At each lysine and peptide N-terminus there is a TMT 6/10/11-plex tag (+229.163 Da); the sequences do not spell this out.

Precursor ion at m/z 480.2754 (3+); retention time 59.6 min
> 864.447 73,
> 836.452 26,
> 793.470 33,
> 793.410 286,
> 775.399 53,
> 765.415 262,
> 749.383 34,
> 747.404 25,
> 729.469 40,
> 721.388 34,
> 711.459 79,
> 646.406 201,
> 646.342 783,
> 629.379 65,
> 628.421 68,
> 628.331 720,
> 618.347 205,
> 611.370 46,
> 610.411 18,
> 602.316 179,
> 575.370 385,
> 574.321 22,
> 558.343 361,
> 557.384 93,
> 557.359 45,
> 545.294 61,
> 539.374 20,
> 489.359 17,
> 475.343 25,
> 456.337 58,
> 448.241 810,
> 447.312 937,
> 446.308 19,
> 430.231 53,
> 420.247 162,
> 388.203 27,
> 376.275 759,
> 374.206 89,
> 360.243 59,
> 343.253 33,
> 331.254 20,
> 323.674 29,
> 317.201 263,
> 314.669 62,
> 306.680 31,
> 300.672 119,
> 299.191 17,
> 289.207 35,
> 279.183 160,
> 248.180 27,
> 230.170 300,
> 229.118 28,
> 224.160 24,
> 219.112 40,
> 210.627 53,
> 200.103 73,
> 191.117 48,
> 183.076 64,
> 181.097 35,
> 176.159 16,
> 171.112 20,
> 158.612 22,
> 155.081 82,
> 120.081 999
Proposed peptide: SMPTFAQAK (99%)
Formula: C59[13C]8H109N13[15N]2O17S
Theoretical neutral mass: 1437.8056 Da
Error: -0.8 ppm
Share of listed intensity explained: 82%
Backbone bonds with an ion: 8 of 8
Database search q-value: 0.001
From protein: RE03785p (Ugt37D1, Q8SZD9)
Taxon: Drosophila melanogaster
Precursor neutral mass: 1437.804 Da
Residues the ladder does not order: none
Ion assignments:
376.275,y1
447.312,y2
224.160,y2++
575.370,y3
646.406,y4
793.470,y5
317.201,b1
448.241,b2
545.294,b3
646.342,b4
793.410,b5
864.447,b6
557.359,y3-H2O
558.343,y3-NH3
629.379,y4-NH3
430.231,b2-H2O
628.331,b4-H2O
775.399,b5-H2O
289.207,a1
420.247,a2
618.347,a4
765.415,a5
836.452,a6
191.117,internal-FA-CO
200.103,internal-AQ
219.112,internal-FA
120.081,Imm-F
230.170,cleaved tag

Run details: Source organism: Drosophila melanogaster. Sample conditions: run type: fraction series; strain: w1118; material: thorax (skeletal muscle), male; mixed conditions: age 1 week and 8 weeks; fraction: 3. The proteins were cleaved with trypsin. Acquisition details: instrument Orbitrap Fusion, fragmentation HCD.